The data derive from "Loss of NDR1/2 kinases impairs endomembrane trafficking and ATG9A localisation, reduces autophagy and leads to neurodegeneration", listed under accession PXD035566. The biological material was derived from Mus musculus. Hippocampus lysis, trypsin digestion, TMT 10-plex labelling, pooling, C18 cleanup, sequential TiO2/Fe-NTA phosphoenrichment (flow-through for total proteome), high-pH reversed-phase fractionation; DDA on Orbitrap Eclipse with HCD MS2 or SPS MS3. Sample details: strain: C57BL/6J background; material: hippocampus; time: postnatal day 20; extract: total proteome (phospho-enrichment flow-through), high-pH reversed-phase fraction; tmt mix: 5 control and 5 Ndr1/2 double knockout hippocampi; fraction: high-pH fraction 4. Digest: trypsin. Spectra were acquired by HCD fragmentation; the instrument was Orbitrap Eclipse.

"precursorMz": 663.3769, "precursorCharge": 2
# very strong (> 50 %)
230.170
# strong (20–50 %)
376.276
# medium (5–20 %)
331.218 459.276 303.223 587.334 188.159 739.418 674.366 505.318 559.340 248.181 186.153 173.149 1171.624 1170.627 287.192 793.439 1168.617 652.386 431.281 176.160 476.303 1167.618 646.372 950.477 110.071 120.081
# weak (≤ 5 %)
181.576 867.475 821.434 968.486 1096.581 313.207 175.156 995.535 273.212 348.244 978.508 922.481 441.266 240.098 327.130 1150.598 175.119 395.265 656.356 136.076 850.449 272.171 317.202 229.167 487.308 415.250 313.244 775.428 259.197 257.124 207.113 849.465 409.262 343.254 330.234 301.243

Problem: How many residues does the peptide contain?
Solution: Peptide length = 7 residues.

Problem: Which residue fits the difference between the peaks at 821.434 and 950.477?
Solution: The gap comes to 129.043. The residue that fits is glutamate (E), residue mass 129.043.

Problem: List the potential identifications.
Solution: [+229.1629]-TQQSFEK[+229.1629]
Est. probability: 0.99

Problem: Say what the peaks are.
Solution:
y1: 376.276
y2: 505.318
y3: 652.386
y4: 739.418
y5: 867.475
y6: 995.535
b1: 331.218
b2: 459.276
b3: 587.334
b4: 674.366
b5: 821.434
b6: 950.477
y2-18: 487.308
y5-18: 849.465
y5-17: 850.449
y6-17: 978.508
b2-18: 441.266
b4-18: 656.356
a1: 303.223
a2: 431.281
a3: 559.340
a4: 646.372
a5: 793.439
a6: 922.481
imm. F: 120.081
tag ion: 230.170

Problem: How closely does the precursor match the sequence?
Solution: Computed m/z 663.3769, giving 0.0 ppm error.